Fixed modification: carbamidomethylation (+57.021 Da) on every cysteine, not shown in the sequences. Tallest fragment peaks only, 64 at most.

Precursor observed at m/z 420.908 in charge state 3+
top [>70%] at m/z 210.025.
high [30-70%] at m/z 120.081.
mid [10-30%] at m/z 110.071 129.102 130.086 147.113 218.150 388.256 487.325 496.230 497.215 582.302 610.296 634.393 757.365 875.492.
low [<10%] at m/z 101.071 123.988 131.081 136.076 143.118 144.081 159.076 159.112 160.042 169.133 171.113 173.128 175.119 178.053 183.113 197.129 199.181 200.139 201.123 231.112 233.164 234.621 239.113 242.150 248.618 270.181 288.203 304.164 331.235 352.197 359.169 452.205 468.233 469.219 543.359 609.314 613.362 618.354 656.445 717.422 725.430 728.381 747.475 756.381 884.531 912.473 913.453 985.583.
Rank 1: QFTHIFVGLAK
Confidence: confident
Alternative assignments: none found
Modified residues: none | Elemental formula: C61H93N15O14 | Monoisotopic mass: 1259.7026 Da | Matched intensity: 61% | Bonds covered: 9 of 10 | Measured neutral mass: 1259.702 Da
Peak assignments: a1+ 101.071; immonium H 110.071; immonium F 120.081; y1-H2O+ 129.102; y1-NH3+ 130.086; internal GL-CO 143.118; y1+ 147.113; internal GL 171.113; y2-H2O+ 200.139; y2-NH3+ 201.123; y2+ 218.150; internal TH 239.113; internal GLA 242.150; b4-H2O++ 248.618; internal VGL 270.181; internal FVG 304.164; y3+ 331.235; internal THI 352.197; b3-H2O+ 359.169; y4+ 388.256; y5+ 487.325; b4-H2O+ 496.230; b4-NH3+ 497.215; b5-H2O+ 609.314; b5-NH3+ 610.296; y6+ 634.393; y7+ 747.475; b6-H2O+ 756.381; b6-NH3+ 757.365; y8+ 884.531; b8-H2O+ 912.473; b8-NH3+ 913.453; y9+ 985.583

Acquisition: Proteins were proteolysed with trypsin. Fragments with a clear isotope pattern were recalculated as singly charged ions.